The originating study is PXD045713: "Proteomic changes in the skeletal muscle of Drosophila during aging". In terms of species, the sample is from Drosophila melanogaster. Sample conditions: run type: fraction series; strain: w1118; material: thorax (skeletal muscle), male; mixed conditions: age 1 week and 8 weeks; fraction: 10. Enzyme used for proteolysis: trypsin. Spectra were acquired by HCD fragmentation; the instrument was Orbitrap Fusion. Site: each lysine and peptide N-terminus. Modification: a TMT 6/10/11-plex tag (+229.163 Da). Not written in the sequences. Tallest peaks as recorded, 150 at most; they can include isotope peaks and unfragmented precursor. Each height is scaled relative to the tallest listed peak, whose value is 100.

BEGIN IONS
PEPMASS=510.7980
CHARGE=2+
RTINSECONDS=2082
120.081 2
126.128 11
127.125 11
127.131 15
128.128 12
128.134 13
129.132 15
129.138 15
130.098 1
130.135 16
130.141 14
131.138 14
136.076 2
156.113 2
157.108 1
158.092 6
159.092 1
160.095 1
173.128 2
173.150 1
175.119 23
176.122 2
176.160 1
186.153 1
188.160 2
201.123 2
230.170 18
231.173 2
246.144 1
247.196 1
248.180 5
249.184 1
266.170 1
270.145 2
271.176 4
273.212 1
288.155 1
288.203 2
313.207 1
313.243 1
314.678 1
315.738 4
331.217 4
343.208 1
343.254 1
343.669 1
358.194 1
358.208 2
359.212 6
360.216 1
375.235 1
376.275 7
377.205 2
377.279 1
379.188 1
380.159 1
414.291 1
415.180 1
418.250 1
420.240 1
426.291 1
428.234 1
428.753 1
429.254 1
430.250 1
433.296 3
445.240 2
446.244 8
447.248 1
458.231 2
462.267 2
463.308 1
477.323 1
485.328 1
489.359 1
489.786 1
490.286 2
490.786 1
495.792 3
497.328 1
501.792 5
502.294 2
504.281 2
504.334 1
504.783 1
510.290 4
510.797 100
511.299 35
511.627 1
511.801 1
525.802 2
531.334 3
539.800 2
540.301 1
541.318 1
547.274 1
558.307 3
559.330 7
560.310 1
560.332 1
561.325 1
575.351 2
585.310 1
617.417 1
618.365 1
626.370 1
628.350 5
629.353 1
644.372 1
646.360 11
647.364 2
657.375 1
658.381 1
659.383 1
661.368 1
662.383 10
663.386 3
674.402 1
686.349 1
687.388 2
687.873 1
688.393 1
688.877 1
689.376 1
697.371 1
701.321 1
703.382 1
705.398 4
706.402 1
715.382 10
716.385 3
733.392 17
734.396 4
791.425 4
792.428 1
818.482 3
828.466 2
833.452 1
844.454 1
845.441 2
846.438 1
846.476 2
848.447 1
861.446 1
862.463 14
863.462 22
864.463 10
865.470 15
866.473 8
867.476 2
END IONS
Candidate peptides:
  ESISSLR [99%]
PTMs: only the fixed ones
Theoretical neutral mass: 1019.5814 Da
Precursor error: +0.0 ppm
Intensity explained: 72%
Precursor neutral mass: 1019.581 Da
Annotation:
tag reporter	126.128
tag reporter	127.125
tag reporter	127.131
tag reporter	128.128
tag reporter	128.134
tag reporter	129.132
tag reporter	129.138
tag reporter	130.135
tag reporter	130.141
tag reporter	131.138
y1-H2O	157.108
y1-NH3	158.092
SI-CO internal	173.128
y1	175.119
y1+i	176.122
SI internal	201.123
intact tag	230.170
intact tag+i	231.173
SIS-H2O internal	270.145
y2-NH3	271.176
SIS internal	288.155
y2	288.203
a1	331.217
y3-NH3	358.208
b1	359.212
b1+i	360.216
y3	375.235
a2	418.250
b2-H2O	428.234
y4-NH3	445.240
b2	446.244
b2+i	447.248
y4	462.267
prec-H2O^2	501.792
prec-H2O^2+i	502.294
prec^2	510.797
prec^2+i	511.299
prec^2+2i	511.801
a3	531.334
b3-H2O	541.318
b3	559.330
b3+i	560.332
y5	575.351
a4	618.365
b4-H2O	628.350
b4-H2O+i	629.353
y6-H2O	644.372
b4	646.360
b4+i	647.364
y6	662.383
y6+i	663.386
a5	705.398
a5+i	706.402
b5-H2O	715.382
b5-H2O+i	716.385
b5	733.392
b5+i	734.396
a6	818.482
b6-H2O	828.466
b6	846.476